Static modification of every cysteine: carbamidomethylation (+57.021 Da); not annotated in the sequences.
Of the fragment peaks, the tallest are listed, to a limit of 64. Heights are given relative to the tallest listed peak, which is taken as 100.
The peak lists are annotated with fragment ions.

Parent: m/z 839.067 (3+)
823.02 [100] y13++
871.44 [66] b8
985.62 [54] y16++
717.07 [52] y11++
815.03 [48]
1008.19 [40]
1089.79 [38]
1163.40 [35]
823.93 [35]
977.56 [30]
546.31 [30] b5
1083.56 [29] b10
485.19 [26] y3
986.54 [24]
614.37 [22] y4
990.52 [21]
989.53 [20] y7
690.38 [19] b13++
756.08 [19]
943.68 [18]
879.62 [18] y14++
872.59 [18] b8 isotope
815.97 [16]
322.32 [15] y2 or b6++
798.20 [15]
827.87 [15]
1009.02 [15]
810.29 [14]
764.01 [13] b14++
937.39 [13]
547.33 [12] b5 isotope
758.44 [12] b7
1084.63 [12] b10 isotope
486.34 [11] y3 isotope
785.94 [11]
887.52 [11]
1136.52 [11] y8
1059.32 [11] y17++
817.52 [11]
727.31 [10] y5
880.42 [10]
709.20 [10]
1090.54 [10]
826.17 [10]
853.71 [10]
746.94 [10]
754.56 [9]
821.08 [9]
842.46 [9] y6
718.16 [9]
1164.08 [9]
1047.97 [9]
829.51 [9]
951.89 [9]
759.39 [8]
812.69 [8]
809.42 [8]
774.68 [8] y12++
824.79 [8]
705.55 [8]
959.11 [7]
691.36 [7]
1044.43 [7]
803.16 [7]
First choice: LAVDFPDLPDPQAM(+15.99)FDIEYFR
Probability correct: 99%
PTMs: oxidation on M14; Theoretical neutral mass: 2514.1777 Da; Measured neutral mass: 2514.179 Da

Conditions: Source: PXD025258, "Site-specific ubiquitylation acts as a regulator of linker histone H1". Experimental condition: method: intact protein mass, micrOTOF II ESI-TOF. The protease here was trypsin. Fragmentation: CID. MS2 resolution: low (0.5 m/z tolerance).